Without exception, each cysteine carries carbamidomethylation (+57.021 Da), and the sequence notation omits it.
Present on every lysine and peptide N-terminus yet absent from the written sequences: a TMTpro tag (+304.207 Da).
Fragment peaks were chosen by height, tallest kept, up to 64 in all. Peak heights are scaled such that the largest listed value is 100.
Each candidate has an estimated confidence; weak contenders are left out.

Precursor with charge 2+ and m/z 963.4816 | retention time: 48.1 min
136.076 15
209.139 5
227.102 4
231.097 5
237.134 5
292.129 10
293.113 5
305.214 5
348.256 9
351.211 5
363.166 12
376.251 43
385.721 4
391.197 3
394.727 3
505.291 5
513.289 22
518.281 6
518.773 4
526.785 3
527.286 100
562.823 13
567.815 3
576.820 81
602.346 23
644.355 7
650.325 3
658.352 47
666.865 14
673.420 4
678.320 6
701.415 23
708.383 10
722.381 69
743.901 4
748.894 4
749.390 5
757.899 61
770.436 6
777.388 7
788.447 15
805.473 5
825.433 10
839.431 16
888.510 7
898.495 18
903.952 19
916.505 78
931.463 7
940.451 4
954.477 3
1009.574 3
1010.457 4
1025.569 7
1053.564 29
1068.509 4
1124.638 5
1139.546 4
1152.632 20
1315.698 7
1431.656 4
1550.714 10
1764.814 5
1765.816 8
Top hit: APEVSQHVYQAYET
Estimated probability: 99%
Not ruled out: none in contention
Calculated monoisotopic mass: 1924.9491 Da
Precursor mass error: -0.3 ppm
Matched intensity: 84%
Bonds covered: 12 of 13
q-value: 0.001
Source protein: AP-1 complex subunit beta-1 (Ap1b1, O35643)
Taxon: Mus musculus
Cleavage: one end was not made by the enzyme
Stretches of unproven order: P2-E3
Annotated peaks: 527.29 [b7^2+], 576.82 [b8^2+], 916.51 [b6], 722.38 [b10^2+], 757.90 [b11^2+], 658.35 [b9^2+], 376.25 [b1], 1053.56 [b7], 602.35 [b3], 701.42 [b4], 1152.63 [b8], 903.95 [b13^2+], 898.50 [b6-H2O], 839.43 [b12^2+], 788.45 [b5], 136.08 [immonium Y], 363.17 [int(YQA)], 292.13 [int(YQ)], 1550.71 [y13], 348.26 [a1], 1315.70 [b9], 1025.57 [a7], 888.51 [a6], 678.32 [int(PEVSQH)], 770.44 [b5-H2O], 518.28 [b7-H2O^2+], 305.21 [tag ion], 237.13 [int(HV)], 209.14 [int(HV-CO)], 293.11 [int(YE)], 231.10 [y2-H2O], 1124.64 [a8], 749.39 [b11-NH3^2+], 748.89 [b11-H2O^2+], 1010.46 [y8], 227.10 [int(PE)], 518.77 [b7-NH3^2+], 673.42 [a4], 954.48 [precursor-H2O^2+], 391.20 [int(VYQ)], 567.82 [b8-H2O^2+]

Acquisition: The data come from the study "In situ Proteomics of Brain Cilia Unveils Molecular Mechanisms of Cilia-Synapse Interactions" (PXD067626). The sample derives from Mus musculus. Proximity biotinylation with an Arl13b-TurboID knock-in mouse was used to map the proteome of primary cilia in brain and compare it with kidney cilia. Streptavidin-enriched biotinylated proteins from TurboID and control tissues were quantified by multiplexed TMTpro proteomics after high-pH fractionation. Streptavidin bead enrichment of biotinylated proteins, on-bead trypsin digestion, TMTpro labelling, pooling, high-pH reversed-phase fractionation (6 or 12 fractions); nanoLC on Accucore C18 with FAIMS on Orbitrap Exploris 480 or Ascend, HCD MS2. The sample: extract: streptavidin-enriched biotinylated proteins; fraction: fraction 2. Proteins were proteolysed with trypsin. These are HCD spectra.